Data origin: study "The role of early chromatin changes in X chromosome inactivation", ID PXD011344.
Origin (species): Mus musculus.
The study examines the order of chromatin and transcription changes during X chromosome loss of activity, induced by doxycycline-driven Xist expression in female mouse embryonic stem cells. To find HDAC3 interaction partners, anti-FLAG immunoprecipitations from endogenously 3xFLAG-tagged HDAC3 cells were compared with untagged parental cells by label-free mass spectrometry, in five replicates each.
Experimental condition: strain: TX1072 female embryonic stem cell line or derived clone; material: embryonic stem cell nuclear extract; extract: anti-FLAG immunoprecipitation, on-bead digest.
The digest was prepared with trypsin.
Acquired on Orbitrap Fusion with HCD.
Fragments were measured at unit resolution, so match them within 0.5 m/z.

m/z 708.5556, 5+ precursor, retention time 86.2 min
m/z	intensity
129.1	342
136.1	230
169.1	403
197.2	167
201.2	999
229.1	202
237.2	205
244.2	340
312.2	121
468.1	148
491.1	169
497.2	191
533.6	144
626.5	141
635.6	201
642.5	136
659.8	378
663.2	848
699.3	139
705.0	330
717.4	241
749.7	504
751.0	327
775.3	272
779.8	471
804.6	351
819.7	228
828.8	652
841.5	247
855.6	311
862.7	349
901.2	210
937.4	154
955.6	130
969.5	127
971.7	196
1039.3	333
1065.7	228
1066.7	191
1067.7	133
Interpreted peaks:
y3++: 237.2
y5: 717.4
y7: 969.5
y10++: 642.5
y14++: 855.6
y16++: 955.6
y25+++: 971.7
y27+++: 1039.3
b2: 229.1
y1-H2O: 129.1
a2: 201.2
y5-H2O or y11++: 699.3
b23+++ or y13++: 819.7
precursor-H2O^5: 705.0
Y immonium: 136.1
Match: DIPVDSPELKEVLGHSIAQLNAENDHPFYYK
Confidence: good, 90%
Could also be: nothing close
Calculated mass: 3537.7416 Da
Precursor mass error: +0.0 ppm
Explained intensity: 36%
Protein match: Kininogen-1 (Kng1, O08677)
Species: Mus musculus
Measured neutral mass: 3537.742 Da